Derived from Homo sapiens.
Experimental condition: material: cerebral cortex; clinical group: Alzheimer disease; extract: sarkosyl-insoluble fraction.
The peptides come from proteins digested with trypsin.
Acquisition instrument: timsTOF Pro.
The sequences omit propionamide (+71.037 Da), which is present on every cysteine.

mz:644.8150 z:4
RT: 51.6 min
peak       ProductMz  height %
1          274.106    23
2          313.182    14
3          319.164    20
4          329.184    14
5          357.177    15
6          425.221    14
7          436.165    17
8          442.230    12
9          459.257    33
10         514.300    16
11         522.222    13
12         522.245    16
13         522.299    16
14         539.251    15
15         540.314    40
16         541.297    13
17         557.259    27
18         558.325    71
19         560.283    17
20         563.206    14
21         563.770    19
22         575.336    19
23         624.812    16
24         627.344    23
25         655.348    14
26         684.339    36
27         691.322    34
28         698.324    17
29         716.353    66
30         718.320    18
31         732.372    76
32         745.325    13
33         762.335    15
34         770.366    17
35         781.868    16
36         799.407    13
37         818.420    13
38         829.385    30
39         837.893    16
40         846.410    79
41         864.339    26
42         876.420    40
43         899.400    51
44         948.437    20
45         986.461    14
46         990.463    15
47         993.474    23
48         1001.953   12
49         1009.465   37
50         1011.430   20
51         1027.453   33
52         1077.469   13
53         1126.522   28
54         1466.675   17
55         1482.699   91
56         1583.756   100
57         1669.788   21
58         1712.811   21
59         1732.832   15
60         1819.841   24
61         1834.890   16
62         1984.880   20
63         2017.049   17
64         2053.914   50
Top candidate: KTQTVCNFTDGALVQHQEWDGK (prob. 99%)
PTMs: only the fixed ones | Molecular formula: C111H170N32O37S | Calculated monoisotopic mass: 2575.2125 Da | Mass error: +7.1 ppm | Protein match: Fatty acid-binding protein 5 (FABP5, Q01469) | Protein's organism: Homo sapiens | Neutral mass: 2575.231 Da | Residues the ladder does not order: K1-T4, G11-L13, Q17-E18, D20-K22
Interpreted peaks:
319.164,y3 +DGK
762.335,y6 +QEW
899.400,y7 +H
1027.453,y8 +Q
1126.522,y9 +V
563.770,y9^2
684.339,y12^2 +GAL
1482.699,y13 +D
1583.756,y14 +T
459.257,b4
558.325,b5 +V
732.372,b6 +C
846.410,b7 +N
993.474,b8 +F
691.322,b18^3
745.325,y6-NH3
1009.465,y8-H2O
1712.811,y15-H2O
442.230,b4-NH3
540.314,b5-H2O
541.297,b5-NH3
829.385,b7-NH3
539.251,b9-NH3^2
818.420,a7
274.106,int TDG
329.184,int QTV
357.177,int DGAL
436.165,int CNF